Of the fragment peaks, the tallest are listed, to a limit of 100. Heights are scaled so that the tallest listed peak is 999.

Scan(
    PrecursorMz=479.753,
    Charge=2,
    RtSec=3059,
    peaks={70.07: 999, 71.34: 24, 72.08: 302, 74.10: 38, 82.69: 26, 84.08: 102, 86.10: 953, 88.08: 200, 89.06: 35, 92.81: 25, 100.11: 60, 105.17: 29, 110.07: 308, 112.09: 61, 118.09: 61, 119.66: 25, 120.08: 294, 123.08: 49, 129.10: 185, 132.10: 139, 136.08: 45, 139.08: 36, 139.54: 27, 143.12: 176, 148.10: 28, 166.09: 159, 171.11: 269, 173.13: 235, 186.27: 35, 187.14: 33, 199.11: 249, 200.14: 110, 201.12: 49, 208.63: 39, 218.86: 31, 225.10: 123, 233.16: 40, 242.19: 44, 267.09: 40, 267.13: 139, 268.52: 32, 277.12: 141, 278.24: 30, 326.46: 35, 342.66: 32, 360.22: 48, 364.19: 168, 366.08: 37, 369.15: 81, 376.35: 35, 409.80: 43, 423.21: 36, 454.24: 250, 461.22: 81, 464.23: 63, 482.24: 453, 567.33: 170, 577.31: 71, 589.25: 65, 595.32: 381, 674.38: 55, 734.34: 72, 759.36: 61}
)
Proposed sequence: HSSGILPTF
P(correct): 0.99
Modifications: none
Matched intensity: 64%
Backbone bonds with an ion: 6 of 8
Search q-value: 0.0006
Protein: Protein capicua homolog (CIC, Q96RK0)
Protein's organism: Homo sapiens
Ion assignments: 70.07 [P immonium]; 86.10 [L/I immonium]; 110.07 [H immonium]; 120.08 [F immonium]; 143.12 [int. GI-CO]; 166.09 [y1]; 171.11 [int. GI]; 199.11 [int. PT]; 225.10 [b2]; 267.13 [y2]; 364.19 [y3]; 369.15 [b4]; 454.24 [a5]; 464.23 [b5-H2O]; 482.24 [b5]; 567.33 [a6]; 577.31 [b6-H2O]; 595.32 [b6]

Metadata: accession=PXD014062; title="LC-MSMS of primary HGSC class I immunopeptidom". Sample: Homo sapiens. Experimental condition: material: ovarian tumor tissue; clinical group: high-grade serous ovarian carcinoma; extract: MHC class I immunoprecipitated peptides (W6/32). Proteolytic digestion was not part of the sample preparation. The instrument used was Q Exactive HF.